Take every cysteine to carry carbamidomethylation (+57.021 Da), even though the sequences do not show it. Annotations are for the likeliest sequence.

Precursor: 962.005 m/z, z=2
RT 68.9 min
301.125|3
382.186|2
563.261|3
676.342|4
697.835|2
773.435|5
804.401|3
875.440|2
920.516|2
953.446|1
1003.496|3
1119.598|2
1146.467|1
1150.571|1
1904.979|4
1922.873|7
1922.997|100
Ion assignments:
- 773.435: y7
- 920.516: y8
- 1119.598: y10
- 301.125: b2
- 563.261: b4
- 676.342: b5
- 804.401: b6
- 875.440: b7
- 1003.496: b8
- 1150.571: b9
- 382.186: b3-H2O
- 1922.997: prec
Interpretation: HYVYLQAQFPSVTLEK
ID confidence: fairly confident, 90%
Modifications: none | Theoretical neutral mass: 1921.9938 Da | Share of listed intensity explained: 90% | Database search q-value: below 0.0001 | Protein match: Complement C3-like (LOC109052108, A0A9Q9YH83) | Residues the ladder does not order: H1-Y2, V3-Y4, P10-K16

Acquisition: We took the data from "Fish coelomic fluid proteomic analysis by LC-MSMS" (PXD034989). Whole fluids stacked on NuPAGE gel and in-gel trypsin digested; HPLC fractions digested in solution. nanoLC on Aurora C18 column with 120 min (fluids) or 40 min (fractions) gradient, timsTOF Pro PASEF DDA. Proteins were digested with trypsin. Spectrometer: timsTOF Pro.